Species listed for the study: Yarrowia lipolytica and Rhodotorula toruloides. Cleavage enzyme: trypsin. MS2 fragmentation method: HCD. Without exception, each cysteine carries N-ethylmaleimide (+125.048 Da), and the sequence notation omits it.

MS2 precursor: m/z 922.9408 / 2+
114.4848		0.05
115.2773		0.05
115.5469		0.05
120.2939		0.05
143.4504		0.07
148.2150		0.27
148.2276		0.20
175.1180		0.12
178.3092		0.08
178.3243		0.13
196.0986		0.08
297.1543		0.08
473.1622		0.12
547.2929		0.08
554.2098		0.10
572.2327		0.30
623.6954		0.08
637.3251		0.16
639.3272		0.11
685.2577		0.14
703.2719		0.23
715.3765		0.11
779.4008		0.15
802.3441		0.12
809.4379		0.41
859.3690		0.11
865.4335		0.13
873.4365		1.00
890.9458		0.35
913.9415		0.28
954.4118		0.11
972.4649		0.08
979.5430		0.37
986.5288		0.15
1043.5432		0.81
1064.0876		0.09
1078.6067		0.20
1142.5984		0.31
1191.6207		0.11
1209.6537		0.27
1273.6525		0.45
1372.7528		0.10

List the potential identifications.
1. DGDGAGVMVGLPHAFM(ox)VR [99%]

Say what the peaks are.
y1 (175.1180), b6 (473.1622), b7-H2O (554.2098), b7 (572.2327), y11(2+) (637.3251), y5 (639.3272), b8-H2O (685.2577), b8 (703.2719), y13(2+) (715.3765), y15(2+) (779.4008), b9 (802.3441), y7-CH4SO (809.4379), b10 (859.3690), y17(2+) (865.4335), y7 (873.4365), prec-CH4SO(2+) (890.9458), prec-H2O(2+) (913.9415), b11 (972.4649), y9-CH4SO (979.5430), y8 (986.5288), y9 (1043.5432), y10 (1142.5984), y11-CH4SO (1209.6537), y11 (1273.6525)

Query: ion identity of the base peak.
m/z 873.4365: y7, the last 7 residues (PHAFMVR), charge 1+.

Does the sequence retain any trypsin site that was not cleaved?
There are none.

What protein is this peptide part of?
Glutamate synthase [NADH] (Rt10032_c02g0635, A0A511K8D7, Rhodotorula toruloides), residues 118 to 135 (shared; other genes: 2).

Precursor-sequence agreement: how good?
From the calculated m/z, 922.9427, an error of -2.1 ppm follows.